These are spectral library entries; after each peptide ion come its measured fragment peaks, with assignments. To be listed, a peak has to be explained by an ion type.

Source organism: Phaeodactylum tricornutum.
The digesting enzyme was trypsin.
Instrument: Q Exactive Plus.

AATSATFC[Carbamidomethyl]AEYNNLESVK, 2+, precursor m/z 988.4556
BEGIN PEAKS
136.076: 25 [Y immonium]
143.081: 33 [b2]
147.112: 37 [y1]
173.092: 21 [AT internal]
221.128: 9 [TF-CO internal]
226.117: 26 [b3-H2O]
242.112: 51 [ATS-H2O internal]
244.128: 27 [b3]
246.180: 15 [y2]
249.123: 7 [TF internal]
260.122: 8 [ATS internal]
278.113: 8 [YN internal]
308.105: 8 [FC[Carbamidomethyl] internal]
313.149: 53 [b4-H2O]
331.159: 17 [b4]
333.212: 52 [y3]
339.165: 19 [NLE-H2O internal]
357.174: 7 [NLE internal]
361.116: 6 [C[Carbamidomethyl]AE internal]
384.186: 33 [b5-H2O]
392.155: 6 [YNN internal]
402.196: 16 [b5]
462.254: 40 [y4]
485.236: 24 [b6-H2O]
575.339: 23 [y5]
632.299: 14 [b7-H2O]
689.380: 26 [y6]
803.425: 41 [y7]
966.485: 56 [y8]
1095.527: 51 [y9]
1166.564: 70 [y10]
1326.599: 100 [y11]
1473.662: 59 [y12]
1557.694: 7 [y13-NH3]
END PEAKS
Assignment confidence: 99%

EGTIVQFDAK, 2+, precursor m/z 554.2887
BEGIN PEAKS
84.045: 16 [E-H2O immonium]
84.081: 18 [K-NH3 immonium]
86.097: 100 [L/I immonium]
88.040: 4 [D immonium]
101.071: 19 [Q immonium]
102.055: 13 [a1]
120.080: 35 [F immonium]
129.102: 35 [y1-H2O]
130.086: 10 [y1-NH3]
147.112: 18 [y1]
159.076: 6 [a2]
169.060: 7 [b2-H2O]
185.164: 6 [IV-CO internal]
187.071: 8 [b2]
187.143: 10 [TI-CO internal]
197.127: 5 [TI-H2O internal]
200.139: 6 [y2-H2O]
201.123: 6 [y2-NH3]
213.159: 4 [IV internal]
215.139: 5 [TI internal]
218.149: 22 [y2]
228.133: 11 [VQ internal]
270.107: 11 [b3-H2O]
288.118: 6 [b3]
333.175: 10 [y3]
383.190: 8 [b4-H2O]
391.160: 5 [QFD internal]
480.244: 16 [y4]
590.289: 6 [y5-H2O]
591.274: 11 [y5-NH3]
608.301: 15 [y5]
707.369: 29 [y6]
820.455: 7 [y7]
END PEAKS
Assignment confidence: 99%

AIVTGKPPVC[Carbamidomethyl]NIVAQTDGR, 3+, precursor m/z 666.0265
BEGIN PEAKS
157.133: 100 [a2]
175.119: 26 [y1]
185.128: 54 [b2]
216.096: 8 [y4-NH3++]
232.140: 26 [y2]
240.134: 16 [VTG-H2O internal]
258.144: 8 [VTG internal]
287.171: 9 [TGK internal]
576.269: 9 [y5]
647.307: 34 [y6]
681.334: 8 [PPVC[Carbamidomethyl]NI internal]
713.858: 82 [y13++]
746.377: 36 [y7]
973.505: 10 [y9]
1133.529: 10 [y10]
1329.661: 11 [y12]
1426.709: 33 [y13]
END PEAKS
Assignment confidence: 99%